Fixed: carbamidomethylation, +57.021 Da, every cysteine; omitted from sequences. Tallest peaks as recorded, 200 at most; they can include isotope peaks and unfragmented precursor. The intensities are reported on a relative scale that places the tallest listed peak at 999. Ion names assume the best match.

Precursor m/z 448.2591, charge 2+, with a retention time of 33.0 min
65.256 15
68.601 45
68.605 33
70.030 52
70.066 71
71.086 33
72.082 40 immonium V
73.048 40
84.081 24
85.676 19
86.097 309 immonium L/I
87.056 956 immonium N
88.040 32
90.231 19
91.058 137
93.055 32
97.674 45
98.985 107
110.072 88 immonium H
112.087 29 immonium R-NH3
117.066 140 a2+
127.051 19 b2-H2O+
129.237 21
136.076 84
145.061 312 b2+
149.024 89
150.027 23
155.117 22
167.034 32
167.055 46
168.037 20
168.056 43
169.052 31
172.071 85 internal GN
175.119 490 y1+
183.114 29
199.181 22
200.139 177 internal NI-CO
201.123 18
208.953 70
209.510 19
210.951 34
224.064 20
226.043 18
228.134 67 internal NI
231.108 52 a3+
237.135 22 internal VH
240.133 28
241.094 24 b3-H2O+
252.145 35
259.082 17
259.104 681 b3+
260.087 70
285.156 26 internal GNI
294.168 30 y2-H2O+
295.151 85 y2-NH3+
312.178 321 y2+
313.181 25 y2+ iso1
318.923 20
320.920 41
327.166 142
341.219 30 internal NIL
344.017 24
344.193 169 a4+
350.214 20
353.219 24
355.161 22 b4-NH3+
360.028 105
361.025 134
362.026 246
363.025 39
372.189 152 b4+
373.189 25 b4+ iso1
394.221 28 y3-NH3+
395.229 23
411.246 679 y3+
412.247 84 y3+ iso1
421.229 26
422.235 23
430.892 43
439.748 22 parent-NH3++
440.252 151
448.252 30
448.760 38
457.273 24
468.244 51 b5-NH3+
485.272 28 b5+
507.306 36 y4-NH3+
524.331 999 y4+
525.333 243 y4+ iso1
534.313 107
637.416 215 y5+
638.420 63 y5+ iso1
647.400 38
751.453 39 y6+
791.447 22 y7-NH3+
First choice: SGNILVHR (50%) / SGNLLVHR (50%)
Leucine and isoleucine cannot be told apart here.
Observed mass: 894.504 Da

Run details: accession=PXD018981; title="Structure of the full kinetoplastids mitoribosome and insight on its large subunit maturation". Organisms in this study: Leishmania tarentolae and Trypanosoma cruzi cruzi. The digest was prepared with trypsin. Acquisition: HCD on Q Exactive.